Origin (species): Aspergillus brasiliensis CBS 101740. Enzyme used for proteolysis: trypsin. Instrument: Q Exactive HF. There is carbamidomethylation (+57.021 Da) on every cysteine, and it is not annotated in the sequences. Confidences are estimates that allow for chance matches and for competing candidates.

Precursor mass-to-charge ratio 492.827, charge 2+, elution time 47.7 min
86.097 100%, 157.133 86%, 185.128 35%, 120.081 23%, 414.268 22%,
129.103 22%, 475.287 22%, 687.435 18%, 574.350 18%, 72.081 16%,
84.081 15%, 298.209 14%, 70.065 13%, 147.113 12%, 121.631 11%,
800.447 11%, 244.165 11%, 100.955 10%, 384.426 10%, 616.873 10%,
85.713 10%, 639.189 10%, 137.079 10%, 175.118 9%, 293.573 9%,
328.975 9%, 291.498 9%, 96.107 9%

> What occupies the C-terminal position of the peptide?
It is lysine (K).

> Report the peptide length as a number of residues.
Its length is 10 residues.

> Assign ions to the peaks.
147.11 y1 +K, 475.29 y5, 574.35 y6 +V, 687.44 y7 +L, 185.13 b2 +AI, 298.21 b3 +I, 129.10 y1-H2O, 157.13 a2, 72.08 imm. V, 84.08 imm. K-NH3, 86.10 imm. L/I

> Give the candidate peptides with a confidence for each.
1. AIILVVSAAK: 99%

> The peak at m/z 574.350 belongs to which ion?
Peak m/z 574.350 -> y6: the last 6 residues (VVSAAK), charge 1+.